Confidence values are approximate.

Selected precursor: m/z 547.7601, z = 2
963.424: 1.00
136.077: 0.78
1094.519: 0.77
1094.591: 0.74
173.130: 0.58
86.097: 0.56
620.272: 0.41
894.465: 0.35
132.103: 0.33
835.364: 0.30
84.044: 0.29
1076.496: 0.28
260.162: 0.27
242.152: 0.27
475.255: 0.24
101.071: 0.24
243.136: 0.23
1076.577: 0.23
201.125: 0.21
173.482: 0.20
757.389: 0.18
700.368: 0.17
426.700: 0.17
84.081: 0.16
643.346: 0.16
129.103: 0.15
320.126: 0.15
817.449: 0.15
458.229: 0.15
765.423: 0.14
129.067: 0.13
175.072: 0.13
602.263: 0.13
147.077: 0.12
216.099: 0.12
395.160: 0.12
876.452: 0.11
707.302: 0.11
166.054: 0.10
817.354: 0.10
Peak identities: y1 +L (132.103); y2 +Q (260.162); y4 +SQ (475.255); y6 +PA (643.346); y7 +G (700.368); y8 +G (757.389); b2 +SS (175.072); b4 +YG (395.160); b7 +GPA (620.272); b8 +S (707.302); b9 +Q (835.364); b10 +Q (963.424); y2-H2O (242.152); y2-NH3 (243.136); y4-NH3 (458.229); b3-H2O (320.126); b7-H2O (602.263); b9-H2O (817.354); a2 (147.077); prec (1094.519); SQ internal (216.099); immonium Q-NH3 (84.044); immonium L/I (86.097); immonium Q (101.071); immonium Y (136.077)
Hits:
* SSYGGPASQQL - almost certain
Modified residues: none
Chemical formula: C46H71N13O18
Precursor error: +1.5 ppm
Share of listed intensity explained: 66%
Bonds covered: 8 of 10
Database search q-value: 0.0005
Measured neutral mass: 1093.506 Da
Stretches of unproven order: P6-A7

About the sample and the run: Material from Homo sapiens was analysed. No enzymatic digestion preceded the measurement of these peptides. MS used: Orbitrap Fusion.